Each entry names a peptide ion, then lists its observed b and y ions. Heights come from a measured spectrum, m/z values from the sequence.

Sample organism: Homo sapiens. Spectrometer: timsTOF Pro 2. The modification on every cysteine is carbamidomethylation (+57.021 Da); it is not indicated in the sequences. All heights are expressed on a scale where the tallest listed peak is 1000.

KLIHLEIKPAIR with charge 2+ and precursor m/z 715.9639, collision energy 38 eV
288.203[680] = y2
355.270[287] = b3
456.293[740] = y4
492.329[227] = b4
584.388[467] = y5
605.413[487] = b5
697.472[1000] = y6
734.456[460] = b6
826.515[407] = y7
847.540[267] = b7
939.599[173] = y8
1076.657[387] = y9
1189.742[413] = y10

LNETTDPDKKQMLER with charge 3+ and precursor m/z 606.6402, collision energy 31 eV
357.177[280] = b3
466.771[386] = y7^2+
548.286[430] = y4
571.788[459] = b10^2+
572.811[1000] = y9^2+
630.324[444] = y10^2+
674.299[121] = b6
676.345[401] = y5
680.848[812] = y11^2+
731.372[411] = y12^2+
795.893[362] = y13^2+
804.440[324] = y6
852.915[271] = y14^2+
932.535[150] = y7
1014.474[208] = b9
1047.562[304] = y8
1144.614[411] = y9

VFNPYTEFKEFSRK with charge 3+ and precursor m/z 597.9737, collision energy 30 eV
361.187[401] = b3
390.246[632] = y3
535.785[539] = y8^2+
537.314[302] = y4
586.309[434] = y9^2+
666.357[225] = y5
667.841[561] = y10^2+
701.838[341] = b11^2+
716.367[846] = y11^2+
773.388[1000] = y12^2+
794.452[352] = y6
846.923[308] = y13^2+
851.393[374] = b7
941.520[231] = y7
1070.563[461] = y8
1171.611[643] = y9
1334.674[49] = y10
1431.727[115] = y11

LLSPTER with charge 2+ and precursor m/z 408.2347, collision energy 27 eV
405.209[569] = y3
502.262[343] = y4
512.308[403] = b5
589.294[1000] = y5
641.350[50] = b6
702.378[729] = y6

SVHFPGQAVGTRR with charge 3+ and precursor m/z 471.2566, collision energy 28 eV
245.148[462] = y4^2+
313.158[500] = b6^2+
324.167[471] = b3
422.741[405] = y8^2+
471.235[467] = b4
471.267[1000] = y9^2+
489.289[219] = y4
544.802[857] = y10^2+
613.331[433] = y11^2+
625.309[224] = b6
659.395[271] = y6
662.865[533] = y12^2+
753.368[257] = b7
824.405[257] = b8
844.475[138] = y8
941.528[238] = y9